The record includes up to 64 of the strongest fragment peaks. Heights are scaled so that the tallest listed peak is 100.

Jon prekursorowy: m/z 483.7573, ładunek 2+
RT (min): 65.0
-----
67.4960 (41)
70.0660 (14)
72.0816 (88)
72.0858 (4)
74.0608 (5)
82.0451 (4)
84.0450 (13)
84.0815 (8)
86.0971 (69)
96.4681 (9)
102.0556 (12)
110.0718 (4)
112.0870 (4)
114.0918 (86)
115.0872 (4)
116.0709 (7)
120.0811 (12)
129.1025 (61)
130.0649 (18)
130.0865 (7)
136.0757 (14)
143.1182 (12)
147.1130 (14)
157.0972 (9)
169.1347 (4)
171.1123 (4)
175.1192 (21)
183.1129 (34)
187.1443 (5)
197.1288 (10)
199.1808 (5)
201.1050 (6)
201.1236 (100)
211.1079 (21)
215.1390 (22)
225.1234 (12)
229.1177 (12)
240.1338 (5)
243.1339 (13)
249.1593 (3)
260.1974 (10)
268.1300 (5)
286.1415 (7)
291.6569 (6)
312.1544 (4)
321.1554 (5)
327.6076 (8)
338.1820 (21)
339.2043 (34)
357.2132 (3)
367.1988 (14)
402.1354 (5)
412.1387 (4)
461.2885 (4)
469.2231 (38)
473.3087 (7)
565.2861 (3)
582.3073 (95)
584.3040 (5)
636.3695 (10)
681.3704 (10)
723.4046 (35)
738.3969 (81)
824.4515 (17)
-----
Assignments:
175.1192,y1 +R
338.1820,y2 +Y
469.2231,y3 +M
582.3073,y4 +L
291.6569,y4++
681.3704,y5 +V
738.3969,y6 +G
229.1177,b2 +EV
286.1415,b3 +G
321.1554,y2-NH3
565.2861,y4-NH3
211.1079,b2-H2O
268.1300,b3-H2O
367.1988,b4-H2O
102.0556,a1
201.1236,a2
129.1025,internal VG-CO
157.0972,internal VG
72.0816,immonium V
84.0450,immonium E-H2O
86.0971,immonium L/I
112.0870,immonium R-NH3
136.0757,immonium Y
Proposed peptides:
- EVGVLMYR, almost certain
Mods: none | Precursor error: -0.4 ppm | Bonds covered: 6 of 7 | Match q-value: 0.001 | Protein match: 2-oxoisovalerate dehydrogenase subunit alpha (WBGene00107454, A0A2A6C9L1) | Observed mass: 965.500 Da | Order not fixed by the main ion series: E1-V2

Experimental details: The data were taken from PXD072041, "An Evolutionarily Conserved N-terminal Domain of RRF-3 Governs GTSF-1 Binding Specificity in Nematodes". The study covers Caenorhabditis briggsae and Pristionchus pacificus. Protease used: trypsin. Fragmentation by HCD; spectra measured on Q Exactive Plus.